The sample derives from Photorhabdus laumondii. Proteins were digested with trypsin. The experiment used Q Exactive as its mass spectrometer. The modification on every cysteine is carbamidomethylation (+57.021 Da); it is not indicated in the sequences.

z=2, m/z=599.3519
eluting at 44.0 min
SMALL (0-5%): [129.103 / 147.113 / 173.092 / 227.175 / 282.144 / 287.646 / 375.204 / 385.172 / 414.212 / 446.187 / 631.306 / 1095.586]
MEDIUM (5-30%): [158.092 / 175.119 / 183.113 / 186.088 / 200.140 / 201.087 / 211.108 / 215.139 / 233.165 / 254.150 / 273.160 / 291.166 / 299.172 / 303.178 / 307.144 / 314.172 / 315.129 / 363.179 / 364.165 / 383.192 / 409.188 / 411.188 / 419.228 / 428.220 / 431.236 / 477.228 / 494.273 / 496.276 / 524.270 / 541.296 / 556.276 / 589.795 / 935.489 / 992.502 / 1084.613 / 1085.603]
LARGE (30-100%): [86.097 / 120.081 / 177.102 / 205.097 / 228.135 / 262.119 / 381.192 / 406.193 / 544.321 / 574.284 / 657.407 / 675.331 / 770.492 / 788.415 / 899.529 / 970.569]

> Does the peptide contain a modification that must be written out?
The answer is no.

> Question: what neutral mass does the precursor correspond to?
Evaluating 2 × (m/z − 1.00728) gives 1196.689 Da.

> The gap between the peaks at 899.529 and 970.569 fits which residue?
The spacing of 71.040 matches alanine (A), whose residue mass is 71.037.

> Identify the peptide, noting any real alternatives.
LNAELLLQQR (99%)

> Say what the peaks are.
| m/z | ion |
|---|---|
| 86.097 | imm(L/I) |
| 158.092 | y1-NH3 |
| 173.092 | internal-AE-CO |
| 175.119 | y1 |
| 186.088 | internal-NA |
| 200.140 | a2 |
| 201.087 | internal-AE |
| 211.108 | b2-NH3 |
| 227.175 | internal-LL |
| 228.135 | b2 |
| 282.144 | b3-NH3 |
| 299.172 | b3 |
| 303.178 | y2 |
| 314.172 | internal-AEL |
| 315.129 | internal-NAE |
| 411.188 | b4-NH3 |
| 414.212 | y3-NH3 |
| 428.220 | internal-NAEL |
| 431.236 | y3 |
| 524.270 | b5-NH3 |
| 541.296 | b5 |
| 544.321 | y4 |
| 657.407 | y5 |
| 770.492 | y6 |
| 899.529 | y7 |
| 970.569 | y8 |
| 1084.613 | y9 |
| 1085.603 | y9 isotope |
Further peaks fit a co-eluting peptide: GFGFITPADGSK, charge 2, m/z 598.80; its peaks: y1 147.113, b2 205.097, b3 262.119, y3 291.166, y4 406.193, b4 409.188, y5 477.228, y6 574.284, y7 675.331, y8 788.415, y9 935.489, y10 992.502